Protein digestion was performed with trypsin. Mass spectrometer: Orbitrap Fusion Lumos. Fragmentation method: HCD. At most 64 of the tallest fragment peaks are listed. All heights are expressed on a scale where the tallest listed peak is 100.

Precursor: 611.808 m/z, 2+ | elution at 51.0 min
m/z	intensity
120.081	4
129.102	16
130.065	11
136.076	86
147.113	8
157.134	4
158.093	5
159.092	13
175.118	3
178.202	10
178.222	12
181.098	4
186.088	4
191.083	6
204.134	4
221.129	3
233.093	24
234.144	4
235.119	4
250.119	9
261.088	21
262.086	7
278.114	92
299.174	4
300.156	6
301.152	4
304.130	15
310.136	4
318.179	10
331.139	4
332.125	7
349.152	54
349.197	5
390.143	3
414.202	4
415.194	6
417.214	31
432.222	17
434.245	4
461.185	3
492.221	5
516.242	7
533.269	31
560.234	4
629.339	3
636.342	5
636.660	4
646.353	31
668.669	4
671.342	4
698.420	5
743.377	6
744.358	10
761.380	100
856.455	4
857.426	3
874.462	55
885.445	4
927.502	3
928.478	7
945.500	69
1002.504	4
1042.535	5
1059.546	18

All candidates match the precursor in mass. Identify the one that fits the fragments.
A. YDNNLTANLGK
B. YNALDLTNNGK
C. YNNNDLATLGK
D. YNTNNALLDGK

Best fit: B
b and y ions with a match: 3 for A, 12 for B, 5 for C and 5 for D.

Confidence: 0.99
Annotated peaks: 129.102 (y1-H2O), 136.076 (Imm-Y), 147.113 (y1), 158.093 (internal NA-CO), 186.088 (internal NA), 204.134 (y2), 250.119 (a2), 261.088 (b2-NH3), 278.114 (b2), 299.174 (internal NAL), 300.156 (internal ALD), 301.152 (y3-NH3), 318.179 (y3), 331.139 (b3-H2O), 332.125 (b3-NH3), 349.152 (b3), 414.202 (internal NALD), 415.194 (y4-NH3), 432.222 (y4), 516.242 (y5-NH3), 533.269 (y5), 560.234 (b5-NH3), 646.353 (y6), 743.377 (y7-H2O), 744.358 (y7-NH3), 761.380 (y7), 856.455 (y8-H2O), 874.462 (y8), 928.478 (y9-NH3), 945.500 (y9), 1059.546 (y10)